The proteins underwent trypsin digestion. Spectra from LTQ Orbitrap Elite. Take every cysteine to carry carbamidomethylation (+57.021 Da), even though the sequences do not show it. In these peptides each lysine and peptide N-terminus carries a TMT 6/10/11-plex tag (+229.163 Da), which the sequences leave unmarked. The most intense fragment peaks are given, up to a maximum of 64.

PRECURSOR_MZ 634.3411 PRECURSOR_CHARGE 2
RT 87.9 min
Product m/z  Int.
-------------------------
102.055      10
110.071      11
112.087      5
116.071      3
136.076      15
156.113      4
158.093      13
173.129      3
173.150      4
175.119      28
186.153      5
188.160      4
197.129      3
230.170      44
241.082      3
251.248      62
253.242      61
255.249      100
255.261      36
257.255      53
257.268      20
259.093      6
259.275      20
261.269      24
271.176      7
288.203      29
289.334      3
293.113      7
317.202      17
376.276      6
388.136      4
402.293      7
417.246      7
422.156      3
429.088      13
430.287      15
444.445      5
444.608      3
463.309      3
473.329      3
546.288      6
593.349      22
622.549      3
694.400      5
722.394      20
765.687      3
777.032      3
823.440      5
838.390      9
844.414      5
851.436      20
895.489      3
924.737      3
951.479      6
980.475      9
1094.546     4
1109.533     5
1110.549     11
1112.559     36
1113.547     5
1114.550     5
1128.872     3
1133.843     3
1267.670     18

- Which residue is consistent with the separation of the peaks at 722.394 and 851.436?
  Gap: 129.042 | Match: glutamate (E) | Residue mass: 129.043

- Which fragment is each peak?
  175.119: y(1) +R, 288.203: y(2) +L, 417.246: y(3) +E, 546.288: y(4) +E, 838.390: y(6) +YE, 951.479: y(7) +I, 317.202: b(1) +S, 430.287: b(2) +I, 593.349: b(3) +Y, 722.394: b(4) +E, 851.436: b(5) +E, 980.475: b(6) +E, 158.093: y(1)-NH3, 271.176: y(2)-NH3, 402.293: a(2), 694.400: a(4), 823.440: a(5), 1267.670: prec, 388.136: internal EEE, 422.156: internal YEE, 102.055: immonium E, 112.087: immonium R-NH3, 136.076: immonium Y, 230.170: tag ion

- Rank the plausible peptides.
  SIYEEELR, firm, 99%

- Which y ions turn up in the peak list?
  y1, y2, y3, y4, y6 and y7.